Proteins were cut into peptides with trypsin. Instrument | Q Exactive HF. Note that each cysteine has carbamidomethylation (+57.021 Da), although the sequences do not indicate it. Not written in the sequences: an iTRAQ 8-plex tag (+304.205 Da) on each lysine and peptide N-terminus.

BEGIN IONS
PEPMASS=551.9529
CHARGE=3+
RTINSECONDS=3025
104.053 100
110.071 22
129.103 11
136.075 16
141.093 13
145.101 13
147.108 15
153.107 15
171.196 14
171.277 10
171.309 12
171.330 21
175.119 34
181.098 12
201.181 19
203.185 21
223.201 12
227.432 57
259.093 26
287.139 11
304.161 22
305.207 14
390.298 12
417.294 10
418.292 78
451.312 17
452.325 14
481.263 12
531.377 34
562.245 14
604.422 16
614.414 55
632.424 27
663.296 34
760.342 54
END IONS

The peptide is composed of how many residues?
The peptide has 11 residues.

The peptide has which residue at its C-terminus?
Residue: arginine (R).

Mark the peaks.
175.119 [y1], 304.161 [y2], 562.245 [y4], 663.296 [y5], 760.342 [y6], 418.292 [b1], 531.377 [b2], 632.424 [b3], 287.139 [y2-NH3], 614.414 [b3-H2O], 390.298 [a1], 604.422 [a3], 259.093 [internal EE], 104.053 [imm. M]

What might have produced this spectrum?
LLTMMPTEEER (99%)

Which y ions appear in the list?
y1, y2, y4, y5 and y6.